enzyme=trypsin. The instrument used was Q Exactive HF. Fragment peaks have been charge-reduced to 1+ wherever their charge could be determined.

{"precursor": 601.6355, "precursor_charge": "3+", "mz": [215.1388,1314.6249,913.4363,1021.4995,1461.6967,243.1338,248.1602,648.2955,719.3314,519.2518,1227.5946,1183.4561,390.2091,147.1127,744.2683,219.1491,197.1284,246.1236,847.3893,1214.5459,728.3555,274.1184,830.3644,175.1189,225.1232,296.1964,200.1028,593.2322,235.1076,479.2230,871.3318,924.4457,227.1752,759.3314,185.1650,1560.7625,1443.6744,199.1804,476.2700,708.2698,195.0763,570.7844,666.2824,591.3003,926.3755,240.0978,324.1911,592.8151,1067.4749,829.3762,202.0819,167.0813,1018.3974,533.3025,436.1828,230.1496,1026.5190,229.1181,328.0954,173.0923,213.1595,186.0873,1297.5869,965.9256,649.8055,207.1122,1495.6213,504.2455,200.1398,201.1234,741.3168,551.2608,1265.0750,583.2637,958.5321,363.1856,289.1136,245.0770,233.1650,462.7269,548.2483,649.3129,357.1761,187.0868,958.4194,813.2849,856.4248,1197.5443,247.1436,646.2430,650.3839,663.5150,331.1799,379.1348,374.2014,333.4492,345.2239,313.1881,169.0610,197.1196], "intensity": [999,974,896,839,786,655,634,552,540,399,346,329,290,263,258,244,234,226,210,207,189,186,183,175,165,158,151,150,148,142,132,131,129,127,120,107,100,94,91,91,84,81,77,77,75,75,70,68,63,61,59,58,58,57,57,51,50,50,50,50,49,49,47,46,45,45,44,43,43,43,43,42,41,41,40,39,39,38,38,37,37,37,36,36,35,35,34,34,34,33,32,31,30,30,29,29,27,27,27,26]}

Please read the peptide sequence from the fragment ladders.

Precursor record: m/z 601.6355 | charge 3+ | neutral mass 1801.885 Da.

y ions: C-terminus first, starting mass water plus a proton (19.018):
y1 147.1127: +128.0949 = K
y2 248.1602: +101.0475 = T
y3 363.1856: +115.0254 = D
y4 476.2700: +113.0844 = L/I
y5 591.3003: +115.0303 = D
y6 728.3555: +137.0552 = H
y8 913.4363: +185.0808 = tentatively A + N, or G + Q, order unknown
y9 1026.5190: +113.0827 = L/I
y11 1227.5946: +201.0756 = tentatively N + S, order unknown
y12 1314.6249: +87.0303 = S
y13 1461.6967: +147.0718 = F
y14 1560.7625: +99.0658 = V
What remains between the final y ion and the whole peptide (MH+)? 242.13 = tentatively E + L/I, or K + N, order unknown

These singly charged ions give only part of the sequence: [242.13]VFS[201.0756]L[185.0808]HDLDTK. Read L as L or I.

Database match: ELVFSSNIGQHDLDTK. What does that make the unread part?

EL accounts for the 242.13 gap (calc. 242.127).
SN accounts for the 201.0756 gap (calc. 201.075).
GQ accounts for the 185.0808 gap (calc. 185.080).
Whole peptide: calculated 1801.885 Da, measured 1801.885.

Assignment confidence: 99%
Identified fragments: 215.1388 = a2 | 1314.6249 = y12 | 913.4363 = y8 | 1461.6967 = y13 | 243.1338 = b2 | 248.1602 = y2 | 1227.5946 = y11 | 147.1127 = y1 | 219.1491 = int. VF-CO | 728.3555 = y6 | 225.1232 = b2-H2O | 235.1076 = int. FS | 185.1650 = int. LV-CO | 1560.7625 = y14 | 1443.6744 = y13-H2O | 476.2700 = y4 | 570.7844 = y10++ | 591.3003 = y5 | 324.1911 = b3-H2O | 202.0819 = int. SN | 436.1828 = int. FSSN | 230.1496 = y2-H2O | 1026.5190 = y9 | 229.1181 = int. DL | 173.0923 = y3-H2O++ | 213.1595 = int. LV | 186.0873 = int. GQ | 207.1122 = int. FS-CO | 201.1234 = int. DL-CO | 363.1856 = y3 | 289.1136 = int. SSN | 247.1436 = int. VF